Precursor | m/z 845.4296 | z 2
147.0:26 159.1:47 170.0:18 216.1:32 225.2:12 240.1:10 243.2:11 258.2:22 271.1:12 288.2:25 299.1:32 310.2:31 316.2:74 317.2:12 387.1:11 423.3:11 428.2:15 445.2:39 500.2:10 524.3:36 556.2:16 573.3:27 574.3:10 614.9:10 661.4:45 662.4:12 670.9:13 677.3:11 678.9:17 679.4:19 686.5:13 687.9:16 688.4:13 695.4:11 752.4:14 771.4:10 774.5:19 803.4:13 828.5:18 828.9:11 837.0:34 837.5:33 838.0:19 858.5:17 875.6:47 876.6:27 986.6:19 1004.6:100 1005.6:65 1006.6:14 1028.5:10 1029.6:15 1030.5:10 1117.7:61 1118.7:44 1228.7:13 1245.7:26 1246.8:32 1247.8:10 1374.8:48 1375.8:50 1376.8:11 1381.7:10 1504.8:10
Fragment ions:
y1 +K	147.0
y2 +Y	310.2
y3 +L	423.3
y4 +T	524.3
y5 +H	661.4
y6 +I	774.5
y7 +T	875.6
y8 +E	1004.6
y9 +I	1117.7
y10 +Q	1245.7
y11 +E	1374.8
y11++	687.9
y12++ +E	752.4
b2 +WE	316.2
b3 +E	445.2
b4 +Q	573.3
b5 +I	686.5
b8 +ETI	1029.6
y7-NH3	858.5
y8-H2O	986.6
y10-NH3	1228.7
y11-H2O++	678.9
b3-NH3	428.2
b4-NH3	556.2
a2	288.2
b4 13C	574.3
y5 13C	662.4
y7 13C	876.6
y8 13C	1005.6
b8 13C	1030.5
y9 13C	1118.7
y11 13C	1375.8
Top hit: WEEQIETIHTLYK - 99%
Molecular formula: C78H116N18O24
Calculated mass: 1688.8410 Da
Share of listed intensity explained: 65%
Backbone bonds with an ion: 12 of 12
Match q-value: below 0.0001

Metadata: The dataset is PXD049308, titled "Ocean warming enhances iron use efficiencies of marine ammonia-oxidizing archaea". Organism: Nitrosopumilus maritimus SCM1. Experimental condition: strain: SCM1; material: whole cells; medium: trace metal clean medium with 1 mM ammonia. Digested with trypsin. Tandem mass spectra were obtained on Orbitrap Fusion. Expect fragment mass errors of up to 0.5 m/z.